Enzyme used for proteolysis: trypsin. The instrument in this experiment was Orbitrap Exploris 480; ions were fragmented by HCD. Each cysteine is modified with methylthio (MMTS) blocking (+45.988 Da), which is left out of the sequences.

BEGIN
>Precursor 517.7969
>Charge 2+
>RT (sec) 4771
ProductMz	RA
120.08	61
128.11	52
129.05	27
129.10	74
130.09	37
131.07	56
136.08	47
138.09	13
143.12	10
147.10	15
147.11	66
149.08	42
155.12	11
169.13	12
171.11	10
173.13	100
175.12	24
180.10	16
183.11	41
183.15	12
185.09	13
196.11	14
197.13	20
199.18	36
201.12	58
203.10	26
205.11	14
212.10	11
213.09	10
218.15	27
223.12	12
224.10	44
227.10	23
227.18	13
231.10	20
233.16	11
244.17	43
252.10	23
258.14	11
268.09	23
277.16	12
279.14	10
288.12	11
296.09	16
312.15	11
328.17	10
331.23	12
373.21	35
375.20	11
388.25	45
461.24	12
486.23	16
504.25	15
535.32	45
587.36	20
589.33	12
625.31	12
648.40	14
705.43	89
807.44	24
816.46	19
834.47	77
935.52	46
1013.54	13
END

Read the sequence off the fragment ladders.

The precursor m/z of 517.7969 at charge 2+ translates to a neutral mass of 1033.579 Da.

Take water plus a proton (19.018) as the start and read the y series from the C-terminus:
y1 147.11: +128.09 = K
y2 218.15: +71.04 = A
y3 331.23: +113.08 = L/I
y4 388.25: +57.02 = G
y5 535.32: +147.07 = F
y6 648.40: +113.08 = L/I
y7 705.43: +57.03 = G
y8 834.47: +129.04 = E
y9 935.52: +101.05 = T
Last y ion to whole peptide (MH+): 99.07 = V

Result: VTEGLFGLAK, 1033.581 Da (calculated). Caveat: nothing in these steps tells L from I.

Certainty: confident, 99%
Ion assignments:
- 120.08: imm(F)
- 129.10: y1-H2O
- 130.09: y1-NH3
- 143.12: internal-GL-CO
- 147.11: y1
- 171.11: internal-GL
- 173.13: a2
- 183.11: b2-H2O
- 201.12: b2
- 203.10: internal-TE-CO
- 213.09: internal-TE-H2O
- 218.15: y2
- 231.10: internal-TE
- 288.12: internal-TEG
- 312.15: b3-H2O
- 331.23: y3
- 375.20: internal-GLFG
- 388.25: y4
- 535.32: y5
- 648.40: y6
- 705.43: y7
- 816.46: y8-H2O
- 834.47: y8
- 935.52: y9